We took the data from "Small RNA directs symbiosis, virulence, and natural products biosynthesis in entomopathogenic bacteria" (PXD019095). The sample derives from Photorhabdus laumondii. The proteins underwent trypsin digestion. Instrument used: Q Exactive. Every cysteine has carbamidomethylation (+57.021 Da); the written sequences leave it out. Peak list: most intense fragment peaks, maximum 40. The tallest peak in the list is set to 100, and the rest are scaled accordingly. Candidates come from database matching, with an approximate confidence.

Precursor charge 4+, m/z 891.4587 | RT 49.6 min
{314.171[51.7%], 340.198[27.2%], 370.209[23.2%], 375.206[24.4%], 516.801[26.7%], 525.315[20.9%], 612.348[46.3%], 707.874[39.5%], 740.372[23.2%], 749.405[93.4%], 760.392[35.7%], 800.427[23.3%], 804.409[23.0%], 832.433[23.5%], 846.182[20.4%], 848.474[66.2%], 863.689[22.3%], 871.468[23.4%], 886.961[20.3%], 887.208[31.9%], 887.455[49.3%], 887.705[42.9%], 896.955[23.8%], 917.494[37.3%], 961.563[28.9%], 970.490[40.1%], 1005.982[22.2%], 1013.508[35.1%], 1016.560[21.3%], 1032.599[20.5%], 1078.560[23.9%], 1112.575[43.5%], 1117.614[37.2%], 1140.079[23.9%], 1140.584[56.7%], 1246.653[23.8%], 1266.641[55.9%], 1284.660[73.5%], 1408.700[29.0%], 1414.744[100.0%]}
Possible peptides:
1) LAELTNHSFVTAPNKFEALATCDALVHSHGALK 90%
Molecular formula: C158H248N44O48S
Calculated monoisotopic mass: 3561.8038 Da
Precursor mass error: +0.5 ppm
Matched intensity: 70%
Bonds covered: 15 of 32
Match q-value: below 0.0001
Protein: Fumarate hydratase class II (fumC, Q7N4H8)
Residues the ladder does not order: L1-E3, L4-F9, T11-A12, P13-K15, A18-L19, T21-D23, H29-K33
Identified fragments:
{314.171[51.7%] (b(3)), 340.198[27.2%] (internal PNK), 370.209[23.2%] (n/a), 375.206[24.4%] (y(7)^2+), 516.801[26.7%] (y(10)^2+), 525.315[20.9%] (y(5)), 612.348[46.3%] (y(6)), 707.874[39.5%] (n/a), 740.372[23.2%] (y(14)^2+), 749.405[93.4%] (y(7)), 760.392[35.7%] (y(21)^3+), 800.427[23.3%] (n/a), 804.409[23.0%] (n/a), 832.433[23.5%] (y(16)^2+), 846.182[20.4%] (n/a), 848.474[66.2%] (y(8)), 863.689[22.3%] (n/a), 871.468[23.4%] (n/a), 886.961[20.3%] (precursor-H2O^4+), 887.208[31.9%] (precursor-NH3^4+), 887.455[49.3%] (precursor-NH3^4+ 13C), 887.705[42.9%] (precursor-NH3^4+ 13C2), 896.955[23.8%] (y(17)^2+), 917.494[37.3%] (n/a), 961.563[28.9%] (y(9)), 970.490[40.1%] (y(18)^2+), 1005.982[22.2%] (n/a), 1013.508[35.1%] (b(9)), 1016.560[21.3%] (n/a), 1032.599[20.5%] (y(10)), 1078.560[23.9%] (n/a), 1112.575[43.5%] (b(10)), 1117.614[37.2%] (n/a), 1140.079[23.9%] (y(21)^2+), 1140.584[56.7%] (y(21)^2+ 13C), 1246.653[23.8%] (n/a), 1266.641[55.9%] (b(12)-H2O), 1284.660[73.5%] (b(12)), 1408.700[29.0%] (y(13)), 1414.744[100.0%] (n/a)}